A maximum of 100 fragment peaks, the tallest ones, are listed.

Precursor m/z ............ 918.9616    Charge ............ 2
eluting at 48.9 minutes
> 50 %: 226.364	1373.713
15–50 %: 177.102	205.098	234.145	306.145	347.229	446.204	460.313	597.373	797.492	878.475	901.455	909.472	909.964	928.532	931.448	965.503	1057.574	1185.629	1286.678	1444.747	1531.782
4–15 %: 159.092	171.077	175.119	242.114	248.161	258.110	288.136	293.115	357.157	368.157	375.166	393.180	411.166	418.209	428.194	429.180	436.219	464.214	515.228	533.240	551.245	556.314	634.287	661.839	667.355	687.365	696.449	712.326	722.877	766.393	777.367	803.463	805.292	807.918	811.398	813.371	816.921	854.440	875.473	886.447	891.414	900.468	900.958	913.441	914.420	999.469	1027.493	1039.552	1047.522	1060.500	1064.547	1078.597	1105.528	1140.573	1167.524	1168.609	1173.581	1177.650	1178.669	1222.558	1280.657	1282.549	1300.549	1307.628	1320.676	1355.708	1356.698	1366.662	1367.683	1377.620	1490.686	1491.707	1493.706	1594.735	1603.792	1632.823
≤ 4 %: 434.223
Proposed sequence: GFTSASTQEMTVHLLSK, 99%
PTMs: none
Precursor error: -0.1 ppm
Intensity explained: 54%
Backbone bonds with an ion: 14 of 16
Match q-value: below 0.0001
Neutral mass: 1835.909 Da
Order not shown by the fragments: G1-F2, S16-K17
Interpreted peaks: 177.102 a2 | 205.098 b2 | 234.145 y2 | 258.110 int. QE | 288.136 b3-H2O | 306.145 b3 | 347.229 y3 | 375.166 b4-H2O | 393.180 b4 | 436.219 a5 | 446.204 b5-H2O | 460.313 y4 | 464.214 b5 | 533.240 b6-H2O | 551.245 b6 | 597.373 y5 | 634.287 b7-H2O | 687.365 y12 2+ | 696.449 y6 | 722.877 y13 2+ | 766.393 y14 2+ | 797.492 y7 | 807.918 y15-H2O 2+ | 816.921 y15 2+ | 909.964 parent-H2O 2+ | 928.532 y8 | 1039.552 y9-H2O | 1057.574 y9 | 1168.609 y10-NH3 | 1185.629 y10 | 1222.558 b12-H2O | 1286.678 y11 | 1355.708 y12-H2O | 1356.698 y12-NH3 | 1373.713 y12 | 1377.620 b13 | 1444.747 y13 | 1490.686 b14 | 1531.782 y14 | 1603.792 b15 | 1632.823 y15

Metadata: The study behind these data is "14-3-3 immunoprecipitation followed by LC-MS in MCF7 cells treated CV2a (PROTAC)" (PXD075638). The sample was prepared from Homo sapiens. Sample details: strain: MCF7; material: cells; extract: pan-14-3-3 immunoprecipitation. The digesting enzyme was trypsin. Instrument and fragmentation method: Orbitrap Exploris 480, HCD.